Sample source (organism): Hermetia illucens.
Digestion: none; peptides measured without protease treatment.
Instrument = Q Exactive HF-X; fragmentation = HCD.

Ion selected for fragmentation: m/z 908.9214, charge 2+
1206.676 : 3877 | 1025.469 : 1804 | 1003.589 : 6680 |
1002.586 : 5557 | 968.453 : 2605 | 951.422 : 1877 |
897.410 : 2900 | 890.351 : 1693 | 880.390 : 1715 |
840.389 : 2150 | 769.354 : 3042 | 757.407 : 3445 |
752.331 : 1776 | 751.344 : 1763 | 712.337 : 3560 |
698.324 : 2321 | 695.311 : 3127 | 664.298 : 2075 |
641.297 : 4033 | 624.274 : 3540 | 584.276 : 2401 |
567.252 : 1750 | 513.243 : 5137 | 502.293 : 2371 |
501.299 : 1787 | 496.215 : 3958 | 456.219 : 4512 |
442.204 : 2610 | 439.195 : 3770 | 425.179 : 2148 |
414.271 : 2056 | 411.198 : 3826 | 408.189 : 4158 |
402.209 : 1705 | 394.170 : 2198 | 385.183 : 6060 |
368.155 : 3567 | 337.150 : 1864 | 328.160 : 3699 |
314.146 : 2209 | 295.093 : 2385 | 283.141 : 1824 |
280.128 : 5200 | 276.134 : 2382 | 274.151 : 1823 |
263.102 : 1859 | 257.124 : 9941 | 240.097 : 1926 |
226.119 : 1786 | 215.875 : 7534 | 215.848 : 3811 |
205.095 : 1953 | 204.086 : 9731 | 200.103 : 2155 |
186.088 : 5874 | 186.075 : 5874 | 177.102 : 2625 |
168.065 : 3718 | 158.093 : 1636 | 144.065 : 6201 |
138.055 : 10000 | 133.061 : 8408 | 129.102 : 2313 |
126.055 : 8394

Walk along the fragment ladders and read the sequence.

Precursor (2+) at m/z 908.9214: neutral mass 1815.828 Da.

y ions read from the C-terminal end; the starting point is water plus a proton (19.018):
y1 133.061: +114.043 = N
y2 280.128: +147.067 = F
y3 337.150: +57.022 = G
y4 408.189: +71.039 = A
y? 664.298: +256.109 = a gap consistent with Q + Q
From the end of the y ladder to the whole peptide (MH+): 1152.54 = residues left unassigned

b fragments, read from the N-terminus, starting with one proton (1.007):
b2 200.103: +199.096 = a gap, perhaps A + Q
b3 257.124: +57.021 = G
b4 385.183: +128.059 = Q
b5 456.219: +71.036 = A
b6 513.243: +57.024 = G
b7 641.297: +128.054 = Q
b8 712.337: +71.040 = A
b9 769.354: +57.017 = G
b10 897.410: +128.056 = Q
b11 968.453: +71.043 = A
b12 1025.469: +57.016 = G

The complement of y 664.298 lies 128.08 from b 1025.469: Q

Partial sequence: <gap 199.096>GQAGQAGQAGQ<gap 256.109>AGFN.

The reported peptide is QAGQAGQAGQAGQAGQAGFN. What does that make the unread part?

199.096 Da is QA, whose residues add up to 199.096.
256.109 Da is AGQ, whose residues add up to 256.117.
The whole peptide comes to 1815.825 Da, against 1815.828 measured.

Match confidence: very strong, 99%
Ions assigned: 257.124: b3; 133.061: y1; 385.183: b4; 186.088: int GQ; 280.128: y2; 513.243: b6; 456.219: b5; 408.189: y4; 641.297: b7; 496.215: b6-NH3; 439.195: b5-NH3; 328.160: int AGQA; 368.155: b4-NH3; 712.337: b8; 624.274: b7-NH3; 695.311: b8-NH3; 769.354: b9; 897.410: b10; 177.102: int GF-CO; 968.453: b11; 276.134: int AGF; 314.146: int GQAG; 200.103: b2; 664.298: y7; 205.095: int GF; 240.097: b3-NH3; 951.422: b11-NH3; 337.150: y3; 263.102: y2-NH3; 1025.469: b12; 752.331: b9-NH3; 751.344: b9-H2O; 880.390: b10-NH3; 158.093: int GQ-CO